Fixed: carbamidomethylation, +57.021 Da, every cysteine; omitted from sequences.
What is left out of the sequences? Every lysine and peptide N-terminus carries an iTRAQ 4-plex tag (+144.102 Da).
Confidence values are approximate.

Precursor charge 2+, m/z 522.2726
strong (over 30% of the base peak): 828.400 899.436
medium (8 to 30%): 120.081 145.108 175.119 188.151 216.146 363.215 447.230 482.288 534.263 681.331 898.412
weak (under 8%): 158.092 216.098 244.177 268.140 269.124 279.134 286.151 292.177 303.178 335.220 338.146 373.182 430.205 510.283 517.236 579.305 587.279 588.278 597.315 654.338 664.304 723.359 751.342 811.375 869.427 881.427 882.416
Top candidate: AFFSGSQR [0.99]
Modifications: only the fixed ones
Species: Mus musculus
Precursor neutral mass: 1042.531 Da
Fragment ions: 175.119 (y1 +R), 303.178 (y2 +Q), 447.230 (y4 +GS), 534.263 (y5 +S), 681.331 (y6 +F), 828.400 (y7 +F), 216.146 (b1 +A), 363.215 (b2 +F), 510.283 (b3 +F), 597.315 (b4 +S), 654.338 (b5 +G), 869.427 (b7 +SQ), 158.092 (y1-NH3), 286.151 (y2-NH3), 373.182 (y3-NH3), 430.205 (y4-NH3), 517.236 (y5-NH3), 664.304 (y6-NH3), 811.375 (y7-NH3), 579.305 (b4-H2O), 723.359 (b6-H2O), 188.151 (a1), 335.220 (a2), 482.288 (a3), 216.098 (internal-SQ), 120.081 (F immonium), 145.108 (tag ion)

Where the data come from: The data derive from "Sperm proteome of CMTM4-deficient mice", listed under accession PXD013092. The sample originates from Mus musculus. Digestion of the proteins employed trypsin. Mass spectrometer used: Q Exactive.